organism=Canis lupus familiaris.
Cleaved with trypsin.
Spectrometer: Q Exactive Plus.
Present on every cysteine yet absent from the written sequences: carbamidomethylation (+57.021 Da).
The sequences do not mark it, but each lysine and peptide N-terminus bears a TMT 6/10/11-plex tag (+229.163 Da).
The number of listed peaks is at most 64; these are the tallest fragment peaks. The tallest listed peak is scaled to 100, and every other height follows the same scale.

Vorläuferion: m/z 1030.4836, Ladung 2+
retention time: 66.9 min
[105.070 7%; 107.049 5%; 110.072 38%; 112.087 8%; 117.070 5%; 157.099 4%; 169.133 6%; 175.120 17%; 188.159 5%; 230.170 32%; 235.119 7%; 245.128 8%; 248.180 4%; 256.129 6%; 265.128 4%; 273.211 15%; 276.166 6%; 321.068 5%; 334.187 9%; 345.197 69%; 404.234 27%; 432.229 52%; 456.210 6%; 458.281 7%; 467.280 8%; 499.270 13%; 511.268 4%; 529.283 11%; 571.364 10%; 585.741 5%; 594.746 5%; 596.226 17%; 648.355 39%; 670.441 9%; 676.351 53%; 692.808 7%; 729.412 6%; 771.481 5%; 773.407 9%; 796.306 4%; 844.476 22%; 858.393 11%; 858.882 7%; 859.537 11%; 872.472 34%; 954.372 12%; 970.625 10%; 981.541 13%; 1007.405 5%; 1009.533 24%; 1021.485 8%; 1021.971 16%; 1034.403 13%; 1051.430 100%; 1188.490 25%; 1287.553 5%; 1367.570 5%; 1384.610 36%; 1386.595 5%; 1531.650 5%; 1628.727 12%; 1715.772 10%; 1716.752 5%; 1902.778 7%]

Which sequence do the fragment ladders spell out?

For precursor m/z 1030.4836 and charge 2+: neutral mass 2058.953 Da.

y series, C-terminal end first, starting from the mass of water plus a proton (19.018):
y1 175.120: +156.102 = R
y2 276.166: +101.046 = T
y4 596.226: +320.060 = perhaps C(+57.02) + C(+57.02)
y6 796.306: +200.080 = maybe A + E; order not shown
y8 954.372: +158.066 = maybe A + S, or G + T; order not shown
y9 1051.430: +97.058 = P
y10 1188.490: +137.060 = H
y11 1287.553: +99.063 = V
y12 1384.610: +97.057 = P
y14 1628.727: +244.117 = maybe F + P, or L/I + M; order not shown
y15 1715.772: +87.045 = S
From the last y ion to the intact peptide (MH+): 344.19 = D with the terminal +229.16

Series: b; read from: N-terminus; start: a proton (1.007):
b1 345.197: +344.190 = D with the terminal +229.16
b2 432.229: +87.032 = S
b3 529.283: +97.054 = P
b4 676.351: +147.068 = F
b5 773.407: +97.056 = P
b6 872.472: +99.065 = V
b7 1009.533: +137.061 = H

That gives DSPFPVHP{158.066}{200.080}{320.060}TR; these steps do not settle the rest.

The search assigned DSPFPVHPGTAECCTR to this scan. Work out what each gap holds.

158.066 = GT (calculated 158.069)
200.080 = AE (calculated 200.080)
320.060 = C[+57.0215]C[+57.0215] (calculated 320.061)
Whole peptide: calculated 2058.945 Da, measured 2058.953.

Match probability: 0.99
Fragment annotation: 110.072 -> H immonium | 112.087 -> R-NH3 immonium | 175.120 -> y1+ | 230.170 -> cleaved tag | 235.119 -> internal HP | 245.128 -> internal PF | 256.129 -> internal PGT | 276.166 -> y2+ | 321.068 -> internal CC | 334.187 -> internal PVH | 345.197 -> b1+ | 404.234 -> a2+ | 432.229 -> b2+ | 456.210 -> internal PGTAE | 511.268 -> b3-H2O+ | 529.283 -> b3+ | 585.741 -> y10-H2O++ | 594.746 -> y10++ | 596.226 -> y4+ | 648.355 -> a4+ | 676.351 -> b4+ | 692.808 -> y12++ | 773.407 -> b5+ | 796.306 -> y6+ | 844.476 -> a6+ | 858.393 -> y15++ | 872.472 -> b6+ | 954.372 -> y8+ | 981.541 -> a7+ | 1009.533 -> b7+ | 1021.485 -> precursor-H2O++ | 1021.971 -> precursor-NH3++ | 1034.403 -> y9-NH3+ | 1051.430 -> y9+ | 1188.490 -> y10+ | 1287.553 -> y11+ | 1367.570 -> y12-NH3+ | 1384.610 -> y12+ | 1628.727 -> y14+ | 1715.772 -> y15+